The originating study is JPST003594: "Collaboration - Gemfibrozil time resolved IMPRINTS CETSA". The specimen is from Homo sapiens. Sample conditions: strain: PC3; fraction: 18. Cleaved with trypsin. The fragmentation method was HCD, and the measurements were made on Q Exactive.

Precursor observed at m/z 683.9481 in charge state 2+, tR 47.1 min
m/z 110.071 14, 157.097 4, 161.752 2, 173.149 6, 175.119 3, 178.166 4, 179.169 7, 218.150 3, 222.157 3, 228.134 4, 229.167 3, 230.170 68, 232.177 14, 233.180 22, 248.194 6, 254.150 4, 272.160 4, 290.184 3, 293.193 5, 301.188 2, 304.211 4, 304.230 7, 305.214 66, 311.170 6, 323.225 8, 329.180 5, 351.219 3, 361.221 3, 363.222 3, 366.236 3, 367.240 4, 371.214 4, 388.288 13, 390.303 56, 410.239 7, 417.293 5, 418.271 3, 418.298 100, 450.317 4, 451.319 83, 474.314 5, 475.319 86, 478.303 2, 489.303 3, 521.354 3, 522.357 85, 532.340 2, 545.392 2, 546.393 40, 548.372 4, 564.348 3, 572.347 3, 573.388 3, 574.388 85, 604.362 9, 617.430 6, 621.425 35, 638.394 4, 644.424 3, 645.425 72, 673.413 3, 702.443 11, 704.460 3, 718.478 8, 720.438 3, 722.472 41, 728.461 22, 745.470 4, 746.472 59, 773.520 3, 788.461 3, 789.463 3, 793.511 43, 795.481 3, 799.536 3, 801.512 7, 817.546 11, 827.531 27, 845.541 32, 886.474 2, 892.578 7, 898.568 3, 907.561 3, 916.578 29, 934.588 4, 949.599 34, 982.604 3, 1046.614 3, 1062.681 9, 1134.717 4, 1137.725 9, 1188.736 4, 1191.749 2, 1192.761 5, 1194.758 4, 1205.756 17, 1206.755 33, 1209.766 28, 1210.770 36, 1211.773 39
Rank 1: (+304.21)-LGVATVAK(+304.21) (0.99)
Theoretical neutral mass: 1365.8841 Da; Precursor mass error: -1.8 ppm; Explained intensity: 66%; Bonds covered: 7 of 7; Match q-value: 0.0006
Explained peaks: int GV 157.097, int GVA 228.134, int VAT-H2O 254.150, int VAT 272.160, intact tag 305.214, int GVAT 329.180, a1 390.303, b1 418.298, y1 451.319, b2 475.319, y2 522.357, a3 546.393, b3 574.388, a4 617.430, y3 621.425, b4 645.425, y4-H2O 704.460, a5 718.478, y4 722.472, b5-H2O 728.461, b5 746.472, y5 793.511, a6 817.546, b6-H2O 827.531, b6 845.541, y6 892.578, b7-H2O 898.568, b7 916.578, y7 949.599